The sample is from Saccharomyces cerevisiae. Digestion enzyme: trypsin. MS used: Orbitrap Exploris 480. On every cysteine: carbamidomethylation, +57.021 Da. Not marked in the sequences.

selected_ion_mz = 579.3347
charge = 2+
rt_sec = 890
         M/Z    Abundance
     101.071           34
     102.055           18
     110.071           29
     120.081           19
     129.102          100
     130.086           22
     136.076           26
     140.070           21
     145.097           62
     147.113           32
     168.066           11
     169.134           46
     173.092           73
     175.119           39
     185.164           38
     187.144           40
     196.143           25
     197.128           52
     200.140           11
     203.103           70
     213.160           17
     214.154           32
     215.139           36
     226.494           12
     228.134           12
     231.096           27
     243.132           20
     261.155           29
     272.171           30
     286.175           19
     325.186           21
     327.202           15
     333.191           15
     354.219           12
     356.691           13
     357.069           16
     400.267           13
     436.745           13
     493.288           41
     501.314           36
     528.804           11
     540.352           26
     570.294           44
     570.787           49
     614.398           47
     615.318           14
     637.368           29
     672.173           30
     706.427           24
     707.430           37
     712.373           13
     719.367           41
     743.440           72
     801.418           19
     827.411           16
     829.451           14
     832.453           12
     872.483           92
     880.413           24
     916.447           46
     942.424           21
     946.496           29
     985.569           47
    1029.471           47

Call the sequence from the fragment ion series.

Converting the precursor at m/z 579.3347 (2+) to neutral mass gives 1156.655 Da.

y-ion ladder, read starting at the C-terminus, from H2O plus a proton (19.018):
y1 175.119: +156.101 = R
y2 272.171: +97.052 = P
y3 400.267: +128.096 = K
y4 501.314: +101.047 = T
y5 614.398: +113.084 = L/I
y6 743.440: +129.042 = E
y7 872.483: +129.043 = E
y8 985.569: +113.086 = L/I
From the end of the y ladder to the whole peptide (MH+): 172.09 = possibly A + T (order not shown)

b fragments, read from the N-terminus, starting with one proton (1.007):
b2 173.092: +172.085 = possibly A + T (order not shown)
b3 286.175: +113.083 = L/I

From these steps alone: [172.085]LEELTKPR. Any L could be I.

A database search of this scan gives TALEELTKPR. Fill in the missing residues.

- TA: calculated 172.085, observed 172.085
Total: 1156.645 Da calculated, 1156.655 Da from the precursor.

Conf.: fairly high, 90%
Explained peaks: y1 175.119; y2 272.171; y3 400.267; y4 501.314; y5 614.398; y6 743.440; y7 872.483; y7^2 436.745; y8 985.569; y8^2 493.288; y9^2 528.804; b2 173.092; b3 286.175; a2 145.097; TKP internal 327.202; E immonium 102.055